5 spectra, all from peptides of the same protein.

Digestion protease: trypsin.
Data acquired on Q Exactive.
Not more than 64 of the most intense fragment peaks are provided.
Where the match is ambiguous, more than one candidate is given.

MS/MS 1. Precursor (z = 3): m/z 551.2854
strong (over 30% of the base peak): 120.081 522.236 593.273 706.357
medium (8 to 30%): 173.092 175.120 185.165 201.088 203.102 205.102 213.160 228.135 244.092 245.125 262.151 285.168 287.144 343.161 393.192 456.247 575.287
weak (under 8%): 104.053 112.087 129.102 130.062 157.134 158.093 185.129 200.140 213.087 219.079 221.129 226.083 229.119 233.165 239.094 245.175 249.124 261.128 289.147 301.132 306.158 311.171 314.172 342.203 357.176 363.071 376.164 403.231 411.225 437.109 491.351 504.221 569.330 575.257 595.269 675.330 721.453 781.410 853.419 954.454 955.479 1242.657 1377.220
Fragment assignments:
120.081: immonium F
593.273: y5
522.236: y4
706.357: y6
185.165: a2
393.192: y3
175.120: y1
456.247: b4
213.160: b2
244.092: EN internal
262.151: y2
245.125: y2-NH3
173.092: AE-CO internal
343.161: VEN internal
201.088: AE internal
228.135: NI internal
226.083: EN-H2O internal
221.129: TF-CO internal
357.176: ENI internal
853.419: y7
158.093: y1-NH3
569.330: b5
376.164: y3-NH3
200.140: NI-CO internal
342.203: b3
185.129: LA internal
229.119: VE internal
112.087: immonium R-NH3
157.134: LA-CO internal
781.410: b7-H2O
314.172: LAE internal
104.053: immonium M
504.221: y4-H2O
249.124: TF internal
575.257: y5-H2O
219.079: MS internal
Call: IVENIETFLAEMSR
Estimated confidence: 0.99
Not ruled out: none found

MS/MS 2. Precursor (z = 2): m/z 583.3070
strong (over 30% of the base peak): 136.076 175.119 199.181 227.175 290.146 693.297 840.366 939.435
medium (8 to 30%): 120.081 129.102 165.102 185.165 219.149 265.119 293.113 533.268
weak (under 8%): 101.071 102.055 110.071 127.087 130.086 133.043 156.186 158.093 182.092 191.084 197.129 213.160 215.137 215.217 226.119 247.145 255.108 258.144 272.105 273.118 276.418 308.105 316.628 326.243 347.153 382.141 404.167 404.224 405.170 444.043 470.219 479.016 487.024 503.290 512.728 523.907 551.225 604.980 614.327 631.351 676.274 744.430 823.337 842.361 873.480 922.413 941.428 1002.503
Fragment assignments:
840.366: y6
199.181: a2
290.146: y2
227.175: b2
939.435: y7
175.119: y1
693.297: y5
120.081: immonium F
533.268: y4
185.165: LV-CO internal
219.149: VF-CO internal
133.043: immonium C(cam)
347.153: y5 2+
405.170: y3
213.160: LV internal
470.219: y7 2+
308.105: FC(+57.02) internal
823.337: y6-NH3
676.274: y5-NH3
922.413: y7-NH3
551.225: FC(+57.02)KD internal
158.093: y1-NH3
326.243: b3
247.145: VF internal
273.118: y2-NH3
Call: ILVFC(+57.02)KDDR
Estimated confidence: 0.99
Not ruled out: none found

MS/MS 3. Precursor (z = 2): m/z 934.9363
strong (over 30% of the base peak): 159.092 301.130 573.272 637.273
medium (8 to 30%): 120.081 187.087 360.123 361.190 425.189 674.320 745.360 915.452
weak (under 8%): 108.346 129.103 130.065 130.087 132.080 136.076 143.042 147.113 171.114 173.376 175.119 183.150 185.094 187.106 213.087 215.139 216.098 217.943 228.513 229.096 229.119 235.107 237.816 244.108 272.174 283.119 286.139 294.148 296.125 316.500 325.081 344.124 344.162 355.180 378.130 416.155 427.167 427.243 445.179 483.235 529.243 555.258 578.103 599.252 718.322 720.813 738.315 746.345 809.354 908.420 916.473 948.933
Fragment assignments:
159.092: immonium W
573.272: y5-CH4SO
301.130: b3
637.273: y5
425.189: y3
361.190: y3-CH4SO
745.360: y7-CH4SO
674.320: y6-CH4SO
120.081: immonium F
738.315: y6
244.108: GW internal
809.354: y7
129.103: y1-H2O
286.139: DVA internal
171.114: VA internal
283.119: b3-H2O
229.119: LD internal
908.420: y8
529.243: b5
378.130: DFD internal
213.087: PD internal
294.148: y2
147.113: y1
130.087: y1-NH3
445.179: TPDM internal
185.094: PD-CO internal
Call: GGWLDFDVAVATPDMM(+15.99)K
Estimated confidence: 0.90
Not ruled out: GGWLDFDVAVATPDM(+15.99)MK, probability 0.10

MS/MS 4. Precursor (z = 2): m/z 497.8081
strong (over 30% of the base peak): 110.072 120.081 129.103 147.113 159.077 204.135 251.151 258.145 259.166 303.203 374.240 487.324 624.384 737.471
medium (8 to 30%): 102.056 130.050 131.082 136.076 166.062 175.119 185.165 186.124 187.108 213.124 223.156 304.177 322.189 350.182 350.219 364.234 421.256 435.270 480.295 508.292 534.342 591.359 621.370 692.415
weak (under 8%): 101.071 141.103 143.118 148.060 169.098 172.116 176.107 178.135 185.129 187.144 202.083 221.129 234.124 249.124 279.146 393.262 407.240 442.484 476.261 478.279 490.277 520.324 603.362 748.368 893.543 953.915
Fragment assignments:
624.384: y6
129.103: y1-H2O
204.135: y2
110.072: immonium H
251.151: IH internal
159.077: b2
737.471: y7
487.324: y5
258.145: b3
374.240: y4
147.113: y1
303.203: y3
322.189: HLA internal
364.234: IHL internal
421.256: HLAV internal
223.156: IH-CO internal
186.124: y2-H2O
508.292: b5
692.415: b7
621.370: b6
131.082: a2
435.270: IHLA internal
187.108: y2-NH3
480.295: a5
350.219: VIH internal
490.277: b5-H2O
185.129: LA internal
407.240: GVIH internal
603.362: b6-H2O
Call: TGVIHLAVGK
Estimated confidence: 0.99
Not ruled out: none found

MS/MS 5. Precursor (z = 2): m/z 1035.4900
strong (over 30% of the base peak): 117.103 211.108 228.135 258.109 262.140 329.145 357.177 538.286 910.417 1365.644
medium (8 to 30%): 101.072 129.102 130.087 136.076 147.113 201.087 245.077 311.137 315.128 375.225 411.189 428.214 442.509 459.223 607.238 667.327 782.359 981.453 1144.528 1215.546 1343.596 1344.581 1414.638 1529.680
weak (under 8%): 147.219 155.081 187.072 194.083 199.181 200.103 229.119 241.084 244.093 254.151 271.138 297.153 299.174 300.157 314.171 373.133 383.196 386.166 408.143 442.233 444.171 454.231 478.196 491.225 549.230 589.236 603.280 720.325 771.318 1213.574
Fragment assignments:
228.135: b2
357.177: b3
262.140: y2
211.108: b2-NH3
329.145: QEA internal
258.109: QE internal
910.417: y8
538.286: y4
411.189: b4-NH3
136.076: immonium Y
981.453: y9
428.214: b4
375.225: y3
147.113: y1
1144.528: y10
201.087: EA internal
315.128: DAGA internal
1343.596: y13
1529.680: y15
1414.638: y14
129.102: y1-H2O
782.359: y6
101.072: immonium Q
245.077: DE internal
667.327: y5
1215.546: y11
311.137: QEA-H2O internal
130.087: y1-NH3
244.093: DAG internal
200.103: AGA internal
229.119: LD internal
373.133: GADE internal
408.143: DEY internal
442.233: QEAL internal
314.171: EAL internal
300.157: ALD internal
271.138: AGAA internal
187.072: DA internal
Call: VQEALDAGAAYAGADEYIDK
Estimated confidence: 0.99
Not ruled out: none found

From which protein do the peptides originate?
Large ribosomal subunit protein uL1 (rplA, A0A0B7GTZ5, Treponema phagedenis).

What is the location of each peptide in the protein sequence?
ILVFCKDDR (71-79), VQEALDAGAAYAGADEYIDK (80-99), GGWLDFDVAVATPDMMK (102-118), TGVIHLAVGK (164-173), IVENIETFLAEMSR (181-194).

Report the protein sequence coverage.
70 out of 226 residues (31%).